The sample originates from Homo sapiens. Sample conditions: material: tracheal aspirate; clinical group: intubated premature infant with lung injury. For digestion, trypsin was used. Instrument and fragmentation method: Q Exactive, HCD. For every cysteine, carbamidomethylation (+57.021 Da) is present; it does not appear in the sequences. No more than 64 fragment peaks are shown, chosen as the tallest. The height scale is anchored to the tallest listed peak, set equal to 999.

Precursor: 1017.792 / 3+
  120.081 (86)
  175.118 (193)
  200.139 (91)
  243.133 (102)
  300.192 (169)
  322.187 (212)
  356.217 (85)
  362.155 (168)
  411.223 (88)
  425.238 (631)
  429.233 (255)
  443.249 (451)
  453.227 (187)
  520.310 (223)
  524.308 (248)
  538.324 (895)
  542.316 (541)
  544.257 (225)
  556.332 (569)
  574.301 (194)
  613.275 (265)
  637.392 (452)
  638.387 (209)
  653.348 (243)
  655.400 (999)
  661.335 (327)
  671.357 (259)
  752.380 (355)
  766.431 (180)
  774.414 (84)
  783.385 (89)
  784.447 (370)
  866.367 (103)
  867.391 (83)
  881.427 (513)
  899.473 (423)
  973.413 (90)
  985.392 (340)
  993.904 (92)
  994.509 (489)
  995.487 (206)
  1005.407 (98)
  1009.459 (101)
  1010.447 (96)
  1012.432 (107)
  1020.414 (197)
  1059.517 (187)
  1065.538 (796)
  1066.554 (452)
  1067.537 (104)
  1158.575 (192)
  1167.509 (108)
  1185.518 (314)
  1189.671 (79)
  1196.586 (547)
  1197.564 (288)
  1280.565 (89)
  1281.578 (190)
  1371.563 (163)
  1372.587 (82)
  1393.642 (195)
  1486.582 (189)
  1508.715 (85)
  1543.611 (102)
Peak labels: 120.081: F immonium, 175.118: y1, 200.139: a2, 300.192: int VSI, 322.187: y2, 453.227: y3, 752.380: y6, 783.385: y14^2+, 881.427: y7, 985.392: b9, 993.904: b19^2+, 994.509: y8, 1020.414: b20-H2O^2+, 1065.538: y9, 1167.509: b11-H2O, 1185.518: b11, 1196.586: y10, 1371.563: b13, 1393.642: y12-H2O, 1486.582: b14, 1508.715: y13, 1543.611: b15
Best hit: NLCGSHCGVSIGEDGPSQMALEDLAMFR (0.90)
Monoisotopic mass: 3050.3354 Da
Share of listed intensity explained: 33%
Bond coverage: 13 of 27
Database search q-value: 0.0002
Stretches of unproven order: N1-V9, S10-I11, G12-E13, P16-Q18, D23-A25